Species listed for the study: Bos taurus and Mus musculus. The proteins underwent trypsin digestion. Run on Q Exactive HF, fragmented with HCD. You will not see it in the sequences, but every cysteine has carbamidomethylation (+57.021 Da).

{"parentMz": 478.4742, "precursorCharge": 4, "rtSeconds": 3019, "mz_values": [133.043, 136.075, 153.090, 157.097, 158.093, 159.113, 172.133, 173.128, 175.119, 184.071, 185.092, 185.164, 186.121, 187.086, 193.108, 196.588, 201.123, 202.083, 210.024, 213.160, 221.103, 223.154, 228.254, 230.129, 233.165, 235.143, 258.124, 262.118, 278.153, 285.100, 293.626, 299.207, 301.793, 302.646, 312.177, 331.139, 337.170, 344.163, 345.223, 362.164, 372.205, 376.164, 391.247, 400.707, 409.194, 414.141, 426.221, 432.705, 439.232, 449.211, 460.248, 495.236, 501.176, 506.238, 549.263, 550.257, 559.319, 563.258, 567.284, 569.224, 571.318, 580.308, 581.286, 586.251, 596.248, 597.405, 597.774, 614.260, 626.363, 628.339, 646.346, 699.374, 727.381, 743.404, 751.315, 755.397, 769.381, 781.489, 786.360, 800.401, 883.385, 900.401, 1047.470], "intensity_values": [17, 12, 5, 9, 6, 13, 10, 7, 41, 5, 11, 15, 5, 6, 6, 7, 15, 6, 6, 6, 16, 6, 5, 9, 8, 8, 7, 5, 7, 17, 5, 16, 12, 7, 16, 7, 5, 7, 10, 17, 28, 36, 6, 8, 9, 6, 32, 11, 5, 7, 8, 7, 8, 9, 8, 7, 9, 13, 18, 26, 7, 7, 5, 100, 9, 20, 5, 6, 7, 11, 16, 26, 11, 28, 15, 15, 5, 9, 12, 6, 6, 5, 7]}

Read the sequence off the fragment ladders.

The precursor appears at m/z 478.4742 with charge 4+; its neutral mass is 1909.868 Da.

We read the y series from the C-terminus, starting from water plus a proton (19.018):
y1 175.119: +156.101 = R
y2 312.177: +137.058 = H
y3 426.221: +114.044 = N
y4 586.251: +160.030 = C(+57.02)
y6 786.360: +200.109 = a gap, perhaps L/I + S, or T + V
y7 900.401: +114.041 = N
y8 1047.470: +147.069 = F
Whole peptide (MH+) minus the last y ion: 863.40 = a gap (residues unknown)

b-ion ladder, read starting at the N-terminus, from a single proton (1.007):
b2 285.100: +284.093 = a gap, perhaps H + M(+15.99)
b3 414.141: +129.041 = E
b4 501.176: +87.035 = S
b5 614.260: +113.084 = L/I
b6 751.315: +137.055 = H

The complement of y 1047.470 lies 113.10 from b 751.315: L/I

Together the steps give [284.093]ESLHLFN[200.109]CNHR, with each open stretch written as its mass. Mass does not tell L from I, so L stands for either.

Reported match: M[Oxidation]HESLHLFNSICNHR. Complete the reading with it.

M[Oxidation]H accounts for the 284.093 gap (calc. 284.094).
SI accounts for the 200.109 gap (calc. 200.116).
The whole peptide comes to 1909.868 Da, against 1909.868 measured.

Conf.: 99%
Peak assignments: 133.04: immonium C(cam); 158.09: y1-NH3; 175.12: y1; 221.10: b2-CH4SO; 285.10: b2; 293.63: y4++; 312.18: y2; 376.16: b6++; 409.19: y3-NH3; 414.14: b3; 426.22: y3; 432.71: b7++; 501.18: b4; 506.24: b8++; 550.26: b5-CH4SO; 563.26: b9++; 569.22: y4-NH3; 586.25: y4; 596.25: b5-H2O; 597.77: b10-H2O++; 614.26: b5; 751.32: b6; 786.36: y6; 800.40: b7-CH4SO; 883.39: y7-NH3; 900.40: y7; 1047.47: y8